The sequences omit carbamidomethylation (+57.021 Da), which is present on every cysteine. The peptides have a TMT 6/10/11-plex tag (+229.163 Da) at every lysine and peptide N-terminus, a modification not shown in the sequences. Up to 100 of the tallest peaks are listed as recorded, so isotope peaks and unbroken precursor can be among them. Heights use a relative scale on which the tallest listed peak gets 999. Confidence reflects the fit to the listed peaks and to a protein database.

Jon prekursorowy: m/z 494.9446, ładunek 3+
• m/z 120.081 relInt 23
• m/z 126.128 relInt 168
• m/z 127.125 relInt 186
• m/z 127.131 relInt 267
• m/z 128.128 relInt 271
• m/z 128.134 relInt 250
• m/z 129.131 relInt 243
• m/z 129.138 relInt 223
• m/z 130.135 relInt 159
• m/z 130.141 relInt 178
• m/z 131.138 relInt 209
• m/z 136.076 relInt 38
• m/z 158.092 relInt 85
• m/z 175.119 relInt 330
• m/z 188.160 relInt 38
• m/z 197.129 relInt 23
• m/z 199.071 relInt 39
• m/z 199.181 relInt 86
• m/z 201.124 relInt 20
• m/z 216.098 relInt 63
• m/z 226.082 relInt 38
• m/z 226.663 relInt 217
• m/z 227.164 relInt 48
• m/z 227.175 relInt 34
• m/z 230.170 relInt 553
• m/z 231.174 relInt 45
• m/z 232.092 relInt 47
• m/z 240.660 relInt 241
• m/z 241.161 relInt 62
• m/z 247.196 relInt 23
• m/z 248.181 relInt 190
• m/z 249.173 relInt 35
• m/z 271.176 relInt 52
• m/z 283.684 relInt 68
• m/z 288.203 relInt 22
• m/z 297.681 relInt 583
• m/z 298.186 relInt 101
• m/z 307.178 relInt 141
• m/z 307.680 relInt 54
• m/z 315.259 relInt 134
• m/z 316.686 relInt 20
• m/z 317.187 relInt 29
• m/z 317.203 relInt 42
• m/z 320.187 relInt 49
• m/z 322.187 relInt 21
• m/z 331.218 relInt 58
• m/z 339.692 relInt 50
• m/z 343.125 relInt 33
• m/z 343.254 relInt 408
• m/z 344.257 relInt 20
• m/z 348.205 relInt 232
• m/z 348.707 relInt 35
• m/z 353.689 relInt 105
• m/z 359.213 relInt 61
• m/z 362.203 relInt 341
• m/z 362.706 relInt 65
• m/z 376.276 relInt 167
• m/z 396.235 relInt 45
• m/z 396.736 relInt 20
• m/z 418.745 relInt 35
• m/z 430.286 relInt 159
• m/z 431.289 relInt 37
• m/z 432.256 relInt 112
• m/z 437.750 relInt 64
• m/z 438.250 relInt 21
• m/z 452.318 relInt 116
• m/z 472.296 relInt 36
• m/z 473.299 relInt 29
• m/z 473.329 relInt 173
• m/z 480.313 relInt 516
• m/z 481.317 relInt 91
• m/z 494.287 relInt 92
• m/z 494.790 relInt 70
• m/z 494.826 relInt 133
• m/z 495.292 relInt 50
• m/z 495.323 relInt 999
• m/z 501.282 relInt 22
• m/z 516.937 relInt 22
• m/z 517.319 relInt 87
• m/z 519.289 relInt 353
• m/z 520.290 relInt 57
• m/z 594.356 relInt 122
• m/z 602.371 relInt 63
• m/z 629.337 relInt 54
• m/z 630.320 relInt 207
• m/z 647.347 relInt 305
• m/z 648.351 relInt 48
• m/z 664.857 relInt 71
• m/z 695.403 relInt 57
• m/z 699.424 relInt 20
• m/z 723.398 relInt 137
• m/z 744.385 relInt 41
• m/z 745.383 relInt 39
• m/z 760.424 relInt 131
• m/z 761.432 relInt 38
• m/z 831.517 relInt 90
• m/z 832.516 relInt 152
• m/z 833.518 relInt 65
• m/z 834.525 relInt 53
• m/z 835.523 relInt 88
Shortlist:
1. LHNELQSGSLR - firm
PTMs: only the fixed ones
Formula: C60[13C]4H108N19[15N]O20
Precursor mass error: -2.3 ppm
Backbone bonds with an ion: 9 of 10
Organism: Homo sapiens
Observed mass: 1481.812 Da
Stretches of unproven order: G8-S9
Marked peaks: reporter ion (126.128) | reporter ion (127.125) | reporter ion (127.131) | reporter ion (128.128) | reporter ion (128.134) | reporter ion (129.131) | reporter ion (129.138) | reporter ion (130.135) | reporter ion (130.141) | reporter ion (131.138) | y1-NH3 (158.092) | y1 (175.119) | internal SL (201.124) | internal QS (216.098) | intact tag (230.170) | intact tag isotope (231.174) | internal SGS (232.092) | b2^2 (240.660) | b2^2 isotope (241.161) | y2-NH3 (271.176) | y2 (288.203) | b3^2 (297.681) | b3^2 isotope (298.186) | a1 (315.259) | b1 (343.254) | b1 isotope (344.257) | b4-NH3^2 (353.689) | b4^2 (362.203) | b4^2 isotope (362.706) | b5^2 (418.745) | y4 (432.256) | a2 (452.318) | b2 (480.313) | b2 isotope (481.317) | y5-H2O (501.282) | y5 (519.289) | y5 isotope (520.290) | b3 (594.356) | y6-H2O (629.337) | y6-NH3 (630.320) | y6 (647.347) | y6 isotope (648.351) | a4 (695.403) | b4 (723.398) | y7 (760.424) | y7 isotope (761.432)

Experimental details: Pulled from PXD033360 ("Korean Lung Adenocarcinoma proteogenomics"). The sample derives from Homo sapiens. Recorded for this sample: material: lung tissue; clinical group: never-smoker lung adenocarcinoma without EGFR or ALK alteration; extract: tryptic peptides, high-pH reversed-phase fraction, global proteome; fraction: 16. Cleaved with trypsin. Fragment spectra were generated by HCD and measured on Q Exactive.